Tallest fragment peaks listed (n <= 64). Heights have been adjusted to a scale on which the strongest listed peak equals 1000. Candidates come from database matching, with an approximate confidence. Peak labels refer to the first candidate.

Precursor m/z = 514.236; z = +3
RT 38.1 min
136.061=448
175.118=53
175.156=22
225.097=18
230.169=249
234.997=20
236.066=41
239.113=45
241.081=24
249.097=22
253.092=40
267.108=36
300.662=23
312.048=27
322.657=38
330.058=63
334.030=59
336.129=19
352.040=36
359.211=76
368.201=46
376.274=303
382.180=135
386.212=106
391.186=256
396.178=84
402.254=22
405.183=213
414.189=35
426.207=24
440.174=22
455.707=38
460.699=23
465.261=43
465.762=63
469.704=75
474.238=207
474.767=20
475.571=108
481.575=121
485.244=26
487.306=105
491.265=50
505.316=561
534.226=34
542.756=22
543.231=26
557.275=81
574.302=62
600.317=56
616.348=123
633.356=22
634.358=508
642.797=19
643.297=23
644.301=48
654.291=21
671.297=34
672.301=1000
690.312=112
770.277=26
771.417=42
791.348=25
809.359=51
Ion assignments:
376.274: y1 +K[+229.1629]
505.316: y2 +E
634.358: y3 +E
771.417: y4 +H
386.212: y4++
534.226: y6++ +T[+79.9663]D
359.211: b1 +[+229.1629]-E
474.238: b2 +D
770.277: b4 +T[+79.9663]D
487.306: y2-H2O
616.348: y3-H2O
485.244: y6-H3PO4++
542.756: y7-H3PO4++
557.275: b3-H3PO4
672.301: b4-H3PO4
809.359: b5-H3PO4
405.183: b5-H3PO4++
469.704: b6-H3PO4++
481.575: precursor-H3PO4+++
225.097: int DH-CO
239.113: int HE-CO
249.097: int HE-H2O
253.092: int DH
267.108: int HE
230.169: intact tag
What it could be:
#1 [+229.1629]-EDT[+79.9663]DHEEK[+229.1629], probability 99%
Elemental formula: C55[13C]8H100N13[15N]2O27P; Theoretical neutral mass: 1539.6860 Da; Explained intensity: 64%; Bond coverage: 6 of 7; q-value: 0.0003; Observed mass: 1539.686 Da

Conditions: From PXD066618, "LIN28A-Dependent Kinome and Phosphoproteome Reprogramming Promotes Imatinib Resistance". Sample organism: Homo sapiens. Recorded for this sample: material: cells; medium: IMDM with GlutaMAX and 10% fetal bovine serum; extract: pSer/pThr phosphopeptides (Ti4+-IMAC). Proteins were subjected to digestion with trypsin. Instrument: Q Exactive Plus; fragmentation: HCD.